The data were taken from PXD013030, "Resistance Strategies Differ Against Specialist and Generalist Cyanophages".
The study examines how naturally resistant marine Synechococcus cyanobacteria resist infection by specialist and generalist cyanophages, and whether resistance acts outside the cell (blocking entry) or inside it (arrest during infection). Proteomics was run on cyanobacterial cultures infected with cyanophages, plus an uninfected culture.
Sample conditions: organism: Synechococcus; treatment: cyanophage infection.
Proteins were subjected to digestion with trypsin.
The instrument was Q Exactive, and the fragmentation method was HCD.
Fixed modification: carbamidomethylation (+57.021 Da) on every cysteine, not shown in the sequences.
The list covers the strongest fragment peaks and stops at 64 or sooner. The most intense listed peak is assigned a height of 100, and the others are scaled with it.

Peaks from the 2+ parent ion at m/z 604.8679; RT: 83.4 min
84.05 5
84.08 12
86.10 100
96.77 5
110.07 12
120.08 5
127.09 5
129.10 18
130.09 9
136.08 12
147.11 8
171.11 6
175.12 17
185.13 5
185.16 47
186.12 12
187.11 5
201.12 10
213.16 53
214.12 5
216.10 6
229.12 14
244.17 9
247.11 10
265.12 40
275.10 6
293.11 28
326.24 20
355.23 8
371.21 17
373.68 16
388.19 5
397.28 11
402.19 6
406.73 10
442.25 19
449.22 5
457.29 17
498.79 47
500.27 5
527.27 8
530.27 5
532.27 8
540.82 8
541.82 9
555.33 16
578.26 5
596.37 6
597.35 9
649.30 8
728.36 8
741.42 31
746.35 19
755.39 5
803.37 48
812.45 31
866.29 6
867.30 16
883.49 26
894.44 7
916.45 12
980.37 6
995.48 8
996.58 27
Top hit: VILAAHFGRPK - 0.50; or VLLAAHFGRPK - 0.50
Observed mass: 1207.721 Da
Matched peaks, assuming the first:
84.05 5 unknown
84.08 12 K-NH3 immonium
86.10 100 L/I immonium
96.77 5 unknown
110.07 12 H immonium
120.08 5 F immonium
127.09 5 unknown
129.10 18 y1-H2O
130.09 9 y1-NH3
136.08 12 unknown
147.11 8 y1
171.11 6 unknown
175.12 17 unknown
185.13 5 LA internal
185.16 47 a2
186.12 12 unknown
187.11 5 unknown
201.12 10 unknown
213.16 53 b2
214.12 5 unknown
216.10 6 unknown
229.12 14 unknown
244.17 9 y2
247.11 10 unknown
265.12 40 unknown
275.10 6 unknown
293.11 28 unknown
326.24 20 b3
355.23 8 unknown
371.21 17 y6^2+
373.68 16 unknown
388.19 5 unknown
397.28 11 b4
402.19 6 unknown
406.73 10 y7^2+
442.25 19 y8^2+
449.22 5 unknown
457.29 17 y4
498.79 47 y9^2+
500.27 5 unknown
527.27 8 unknown
530.27 5 unknown
532.27 8 unknown
540.82 8 unknown
541.82 9 unknown
555.33 16 y10^2+
578.26 5 unknown
596.37 6 unknown
597.35 9 unknown
649.30 8 unknown
728.36 8 unknown
741.42 31 y6
746.35 19 unknown
755.39 5 unknown
803.37 48 unknown
812.45 31 y7
866.29 6 unknown
867.30 16 unknown
883.49 26 y8
894.44 7 unknown
916.45 12 unknown
980.37 6 unknown
995.48 8 unknown
996.58 27 y9